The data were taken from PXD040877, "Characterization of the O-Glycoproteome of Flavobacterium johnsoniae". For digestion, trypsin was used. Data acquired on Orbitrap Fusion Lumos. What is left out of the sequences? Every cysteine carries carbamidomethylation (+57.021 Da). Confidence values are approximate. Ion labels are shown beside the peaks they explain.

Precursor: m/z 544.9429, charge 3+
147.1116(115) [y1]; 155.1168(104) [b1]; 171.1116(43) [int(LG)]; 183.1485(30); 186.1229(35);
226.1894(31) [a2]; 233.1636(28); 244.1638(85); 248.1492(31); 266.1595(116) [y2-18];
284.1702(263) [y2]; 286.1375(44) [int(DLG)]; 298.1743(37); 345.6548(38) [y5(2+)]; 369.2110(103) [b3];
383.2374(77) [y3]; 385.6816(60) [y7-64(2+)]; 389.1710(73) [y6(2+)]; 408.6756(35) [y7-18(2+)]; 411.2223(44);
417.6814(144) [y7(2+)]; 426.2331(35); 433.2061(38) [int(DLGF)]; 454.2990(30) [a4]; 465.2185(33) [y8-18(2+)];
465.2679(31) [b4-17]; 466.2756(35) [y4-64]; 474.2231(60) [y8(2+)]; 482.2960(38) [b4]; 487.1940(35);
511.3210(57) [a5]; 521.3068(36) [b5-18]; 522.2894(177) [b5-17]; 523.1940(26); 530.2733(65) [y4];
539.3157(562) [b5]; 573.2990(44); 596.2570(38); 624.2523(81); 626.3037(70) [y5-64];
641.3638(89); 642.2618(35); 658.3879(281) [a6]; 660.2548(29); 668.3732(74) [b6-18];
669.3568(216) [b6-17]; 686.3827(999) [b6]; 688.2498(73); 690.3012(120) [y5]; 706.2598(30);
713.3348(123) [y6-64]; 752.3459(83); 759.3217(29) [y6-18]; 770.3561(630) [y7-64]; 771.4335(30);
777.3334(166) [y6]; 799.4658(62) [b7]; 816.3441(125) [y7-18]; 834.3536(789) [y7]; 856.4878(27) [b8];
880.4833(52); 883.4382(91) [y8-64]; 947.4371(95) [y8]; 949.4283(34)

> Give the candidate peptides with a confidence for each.
(+26)-KVDLGFIGSCM(ox)VHK
ID confidence: 0.90
Next best: none

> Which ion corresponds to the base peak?
At m/z 686.3827 the ion is b6, which denotes the first 6 residues (KVDLGF), charge 1+.

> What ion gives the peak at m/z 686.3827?
Assignment for m/z 686.3827: b6, i.e. the first 6 residues (KVDLGF), charge 1+.

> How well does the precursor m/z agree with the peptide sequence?
Calculated m/z: 544.9461; error: -5.8 ppm.

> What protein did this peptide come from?
Aconitase (Fjoh_1951, A5FII7), residues 747 to 760.